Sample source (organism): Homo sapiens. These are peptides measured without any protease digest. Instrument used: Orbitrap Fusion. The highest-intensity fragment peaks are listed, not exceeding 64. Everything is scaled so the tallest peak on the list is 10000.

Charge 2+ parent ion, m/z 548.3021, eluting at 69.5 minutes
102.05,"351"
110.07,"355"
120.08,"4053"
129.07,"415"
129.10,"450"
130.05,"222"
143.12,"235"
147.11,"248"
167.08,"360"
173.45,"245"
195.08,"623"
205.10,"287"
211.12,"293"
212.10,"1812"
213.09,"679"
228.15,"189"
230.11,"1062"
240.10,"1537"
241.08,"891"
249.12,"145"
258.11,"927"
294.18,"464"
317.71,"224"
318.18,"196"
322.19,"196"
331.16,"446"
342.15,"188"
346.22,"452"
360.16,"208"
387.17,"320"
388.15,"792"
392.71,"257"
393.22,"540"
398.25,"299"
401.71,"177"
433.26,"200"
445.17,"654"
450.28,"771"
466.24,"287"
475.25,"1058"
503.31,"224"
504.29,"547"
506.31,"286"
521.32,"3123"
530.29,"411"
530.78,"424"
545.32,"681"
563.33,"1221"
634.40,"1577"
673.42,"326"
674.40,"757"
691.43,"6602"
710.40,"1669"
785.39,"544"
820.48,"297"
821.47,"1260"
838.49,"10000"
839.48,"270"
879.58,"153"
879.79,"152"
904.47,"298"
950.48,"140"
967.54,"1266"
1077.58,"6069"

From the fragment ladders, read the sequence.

The precursor at m/z 548.3021, charge 2+, has a neutral mass of 1094.590 Da.

The y ladder begins at 19.018 (water plus a proton) and is read from the C-terminus:
y1 147.11: +128.09 = K
y2 294.18: +147.07 = F
y3 450.28: +156.10 = R
y4 521.32: +71.04 = A
y5 634.40: +113.08 = L/I
y6 691.43: +57.03 = G
y7 838.49: +147.06 = F
y8 967.54: +129.05 = E
How far from the last y ion to MH+? 128.06 = Q

The peptide matched here is QEFGLARFK; its mass is calculated as 1094.587 Da. Note that the steps do not separate L from I.

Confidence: high, 99%
What each peak is: 147.11 is y1 | 294.18 is y2 | 450.28 is y3 | 521.32 is y4 | 634.40 is y5 | 317.71 is y5++ | 691.43 is y6 | 346.22 is y6++ | 838.49 is y7 | 967.54 is y8 | 258.11 is b2 | 401.71 is b7++ | 475.25 is b8++ | 129.10 is y1-H2O | 433.26 is y3-NH3 | 503.31 is y4-H2O | 504.29 is y4-NH3 | 674.40 is y6-NH3 | 821.47 is y7-NH3 | 240.10 is b2-H2O | 241.08 is b2-NH3 | 387.17 is b3-H2O | 388.15 is b3-NH3 | 445.17 is b4-NH3 | 785.39 is b7-NH3 | 392.71 is b7-H2O++ | 466.24 is b8-H2O++ | 230.11 is a2 | 205.10 is int. FG | 228.15 is int. AR | 318.18 is int. FGL | 398.25 is int. GLAR | 102.05 is imm. E | 120.08 is imm. F